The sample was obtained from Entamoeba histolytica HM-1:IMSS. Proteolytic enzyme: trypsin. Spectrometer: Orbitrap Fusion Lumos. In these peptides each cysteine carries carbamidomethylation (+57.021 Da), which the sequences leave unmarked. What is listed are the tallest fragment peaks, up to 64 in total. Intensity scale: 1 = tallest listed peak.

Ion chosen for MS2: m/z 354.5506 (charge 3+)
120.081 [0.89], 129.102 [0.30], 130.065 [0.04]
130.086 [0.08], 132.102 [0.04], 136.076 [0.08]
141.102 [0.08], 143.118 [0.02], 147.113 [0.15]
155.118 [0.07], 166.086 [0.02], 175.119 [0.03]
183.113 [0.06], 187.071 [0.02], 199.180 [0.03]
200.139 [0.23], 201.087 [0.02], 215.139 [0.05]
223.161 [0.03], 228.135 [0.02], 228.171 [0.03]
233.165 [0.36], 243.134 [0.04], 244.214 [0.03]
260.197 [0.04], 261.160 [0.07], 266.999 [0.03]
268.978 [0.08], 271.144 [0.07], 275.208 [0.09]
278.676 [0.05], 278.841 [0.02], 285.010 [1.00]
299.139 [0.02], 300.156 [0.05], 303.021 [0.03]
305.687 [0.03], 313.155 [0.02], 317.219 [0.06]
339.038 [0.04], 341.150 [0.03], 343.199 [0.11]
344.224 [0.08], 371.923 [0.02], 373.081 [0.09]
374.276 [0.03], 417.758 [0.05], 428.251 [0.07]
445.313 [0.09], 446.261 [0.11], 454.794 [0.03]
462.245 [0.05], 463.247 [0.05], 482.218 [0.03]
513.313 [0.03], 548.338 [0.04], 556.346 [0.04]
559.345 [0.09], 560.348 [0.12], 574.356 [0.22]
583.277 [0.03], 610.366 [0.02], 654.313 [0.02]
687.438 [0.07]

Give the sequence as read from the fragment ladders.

Charge 3+ and m/z 354.5506 put the neutral mass of the precursor at 1060.630 Da.

y series, C-terminal end first, starting from the mass of water plus a proton (19.018):
y1 147.113: +128.095 = K
y2 275.208: +128.095 = K
y3 374.276: +99.068 = V
y4 445.313: +71.037 = A
y5 574.356: +129.043 = E
y6 687.438: +113.082 = L/I
End of the y ladder to MH+: 374.20 = residues not identified by this step

Reading, N- to C-terminus: [374.20 Da]LEAVKK (unresolved stretches are given as masses). I and L are not distinguished.

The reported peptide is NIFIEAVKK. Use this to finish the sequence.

374.20 = NIF (calculated 374.195)
The peptide's calculated mass is 1060.628 Da.

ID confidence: very strong
Annotated peaks: immonium F 120.08; y1-H2O+ 129.10; a2+ 200.14; y5+ 574.36; y1+ 147.11; y4+ 445.31; y2+ 275.21; y6++ 344.22; y1-NH3+ 130.09; y6+ 687.44; int. EAVK 428.25; y7++ 417.76; int. EAV 300.16; y5-H2O++ 278.68; y5-H2O+ 556.35; y4++ 223.16; y3+ 374.28; y7+++ 278.84; b2+ 228.14